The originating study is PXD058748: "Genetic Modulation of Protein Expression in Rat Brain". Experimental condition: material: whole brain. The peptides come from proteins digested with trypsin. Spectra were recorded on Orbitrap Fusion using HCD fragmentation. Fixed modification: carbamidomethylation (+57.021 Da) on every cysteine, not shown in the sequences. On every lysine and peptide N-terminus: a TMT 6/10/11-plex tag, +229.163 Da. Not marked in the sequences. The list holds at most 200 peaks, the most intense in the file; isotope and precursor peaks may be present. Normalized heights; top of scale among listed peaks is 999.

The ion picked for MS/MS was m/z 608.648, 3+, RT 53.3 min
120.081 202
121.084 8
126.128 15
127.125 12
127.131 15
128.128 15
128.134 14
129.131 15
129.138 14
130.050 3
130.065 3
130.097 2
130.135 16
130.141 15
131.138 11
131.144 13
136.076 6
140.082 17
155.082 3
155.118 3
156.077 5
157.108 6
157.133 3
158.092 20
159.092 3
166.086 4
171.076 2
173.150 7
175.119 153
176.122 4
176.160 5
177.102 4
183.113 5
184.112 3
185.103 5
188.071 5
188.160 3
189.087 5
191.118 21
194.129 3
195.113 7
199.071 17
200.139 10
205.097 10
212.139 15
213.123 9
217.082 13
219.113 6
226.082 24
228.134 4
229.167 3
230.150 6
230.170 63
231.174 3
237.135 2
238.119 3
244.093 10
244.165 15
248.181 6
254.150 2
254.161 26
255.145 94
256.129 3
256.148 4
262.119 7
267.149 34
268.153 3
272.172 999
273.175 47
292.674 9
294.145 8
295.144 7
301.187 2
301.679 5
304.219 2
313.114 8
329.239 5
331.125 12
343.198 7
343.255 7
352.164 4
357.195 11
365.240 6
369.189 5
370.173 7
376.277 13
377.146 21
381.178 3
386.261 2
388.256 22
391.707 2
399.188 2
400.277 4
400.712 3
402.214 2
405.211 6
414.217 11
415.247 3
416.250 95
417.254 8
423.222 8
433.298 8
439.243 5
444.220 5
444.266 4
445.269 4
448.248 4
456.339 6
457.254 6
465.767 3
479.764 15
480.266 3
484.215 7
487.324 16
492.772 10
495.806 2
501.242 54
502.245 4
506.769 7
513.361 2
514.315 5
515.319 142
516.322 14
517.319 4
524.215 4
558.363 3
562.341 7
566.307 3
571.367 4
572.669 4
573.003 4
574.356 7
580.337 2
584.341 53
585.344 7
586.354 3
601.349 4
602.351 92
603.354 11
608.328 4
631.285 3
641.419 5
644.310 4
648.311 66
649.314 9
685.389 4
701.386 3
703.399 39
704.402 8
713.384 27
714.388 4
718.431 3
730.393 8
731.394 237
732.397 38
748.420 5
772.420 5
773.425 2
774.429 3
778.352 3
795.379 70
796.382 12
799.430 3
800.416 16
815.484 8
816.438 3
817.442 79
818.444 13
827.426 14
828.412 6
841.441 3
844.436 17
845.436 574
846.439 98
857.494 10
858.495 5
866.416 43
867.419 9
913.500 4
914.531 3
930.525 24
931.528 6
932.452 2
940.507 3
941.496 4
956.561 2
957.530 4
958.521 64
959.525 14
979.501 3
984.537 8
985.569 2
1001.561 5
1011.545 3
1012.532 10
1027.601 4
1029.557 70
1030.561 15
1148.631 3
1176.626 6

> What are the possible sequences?
1. WVSENIAFFGGDPR (confidence 0.99)

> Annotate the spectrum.
immonium F at 120.081 | immonium F isotope at 121.084 | reporter at 126.128 | reporter at 127.125 | reporter at 127.131 | reporter at 128.128 | reporter at 128.134 | reporter at 129.131 | reporter at 129.138 | reporter at 130.135 | reporter at 130.141 | reporter at 131.138 | reporter at 131.144 | y1-H2O at 157.108 | y1-NH3 at 158.092 | immonium W at 159.092 | y1 at 175.119 | y1 isotope at 176.122 | int FG-CO at 177.102 | int SE-CO at 189.087 | int AF-CO at 191.118 | int SE-H2O at 199.071 | int NI-CO at 200.139 | int FG at 205.097 | int SE at 217.082 | int AF at 219.113 | int EN-H2O at 226.082 | int NI at 228.134 | tag ion at 230.170 | tag ion isotope at 231.174 | int EN at 244.093 | y2-H2O at 254.161 | y2-NH3 at 255.145 | y2-NH3 isotope at 256.148 | int FGG at 262.119 | int FF-CO at 267.149 | int FF-CO isotope at 268.153 | y2 at 272.172 | y2 isotope at 273.175 | int FF at 295.144 | int SEN-H2O at 313.114 | int SEN at 331.125 | int FFG at 352.164 | y3-H2O at 369.189 | y3-NH3 at 370.173 | int FGGD at 377.146 | a1 at 388.256 | b1 at 416.250 | b1 isotope at 417.254 | y4 at 444.220 | y5-NH3 at 484.215 | a2 at 487.324 | y5 at 501.242 | y5 isotope at 502.245 | b2 at 515.319 | b2 isotope at 516.322 | a3 at 574.356 | b3-H2O at 584.341 | b3-H2O isotope at 585.344 | b3 at 602.351 | b3 isotope at 603.354 | y6-NH3 at 631.285 | y6 at 648.311 | y6 isotope at 649.314 | a4 at 703.399 | a4 isotope at 704.402 | b4-H2O at 713.384 | b4-H2O isotope at 714.388 | b4 at 731.394 | b4 isotope at 732.397 | y7-NH3 at 778.352 | y7 at 795.379 | y7 isotope at 796.382 | a5 at 817.442 | a5 isotope at 818.444 | b5-H2O at 827.426 | b5-NH3 at 828.412 | b5 at 845.436 | b5 isotope at 846.439 | y8 at 866.416 | y8 isotope at 867.419 | a6 at 930.525 | a6 isotope at 931.528 | b6-H2O at 940.507 | b6-NH3 at 941.496 | b6 at 958.521 | b6 isotope at 959.525 | y9 at 979.501 | a7 at 1001.561 | b7-H2O at 1011.545 | b7-NH3 at 1012.532 | b7 at 1029.557 | b7 isotope at 1030.561 | a8 at 1148.631 | b8 at 1176.626

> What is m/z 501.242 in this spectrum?
m/z 501.242: y5, the last 5 residues (GGDPR), charge 1+.

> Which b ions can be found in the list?
b1, b2, b3, b4, b5, b6, b7 and b8.

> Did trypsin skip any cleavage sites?
None.

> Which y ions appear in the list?
y1, y2, y4, y5, y6, y7, y8 and y9.